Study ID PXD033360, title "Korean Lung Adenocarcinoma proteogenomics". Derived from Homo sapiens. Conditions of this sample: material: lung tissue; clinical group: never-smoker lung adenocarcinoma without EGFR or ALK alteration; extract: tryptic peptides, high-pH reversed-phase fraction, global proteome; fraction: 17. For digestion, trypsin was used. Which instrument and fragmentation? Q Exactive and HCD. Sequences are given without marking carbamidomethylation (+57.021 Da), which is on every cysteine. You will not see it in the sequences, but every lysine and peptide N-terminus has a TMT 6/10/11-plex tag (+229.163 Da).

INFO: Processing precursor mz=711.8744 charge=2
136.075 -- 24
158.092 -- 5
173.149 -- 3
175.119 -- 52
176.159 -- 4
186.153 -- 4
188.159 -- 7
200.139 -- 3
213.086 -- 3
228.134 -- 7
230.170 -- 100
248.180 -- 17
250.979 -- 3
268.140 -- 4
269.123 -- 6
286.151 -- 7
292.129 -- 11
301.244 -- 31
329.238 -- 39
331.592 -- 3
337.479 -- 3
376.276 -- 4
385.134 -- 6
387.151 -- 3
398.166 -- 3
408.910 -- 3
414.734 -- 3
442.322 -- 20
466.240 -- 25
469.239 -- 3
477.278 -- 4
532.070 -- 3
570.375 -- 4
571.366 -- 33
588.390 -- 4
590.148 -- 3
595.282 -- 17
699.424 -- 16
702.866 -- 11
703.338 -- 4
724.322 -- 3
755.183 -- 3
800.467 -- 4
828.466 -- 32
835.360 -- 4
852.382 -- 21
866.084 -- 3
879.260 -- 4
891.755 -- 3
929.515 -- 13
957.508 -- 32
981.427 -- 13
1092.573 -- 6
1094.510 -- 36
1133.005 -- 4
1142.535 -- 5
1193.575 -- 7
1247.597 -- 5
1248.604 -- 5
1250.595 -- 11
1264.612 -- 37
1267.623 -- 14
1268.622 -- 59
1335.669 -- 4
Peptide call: VLEQEEYQR
Match probability: 99%
Modified residues: only the fixed ones
Formula: C59[13C]4H100N15[15N]O21
Calculated mass: 1421.7353 Da
Cleavages seen: 7 of 8
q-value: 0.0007
Source protein: Myosin-14 (MYH14, Q7Z406)
Organism: Homo sapiens
Termini: one end was not made by the enzyme
Stretches of unproven order: Y7-Q8
Peak annotations:
- 230.170: tag ion
- 175.119: y1
- 329.238: b1
- 1094.510: y8
- 571.366: b3
- 828.466: b5
- 957.508: b6
- 301.244: a1
- 466.240: y3
- 136.075: imm. Y
- 852.382: y6
- 442.322: b2
- 595.282: y4
- 699.424: b4
- 929.515: a6
- 981.427: y7
- 702.866: precursor-H2O^2+
- 292.129: int YQ
- 286.151: y2-NH3
- 158.092: y1-NH3
- 800.467: a5
- 835.360: y6-NH3
- 724.322: y5
- 387.151: int EQE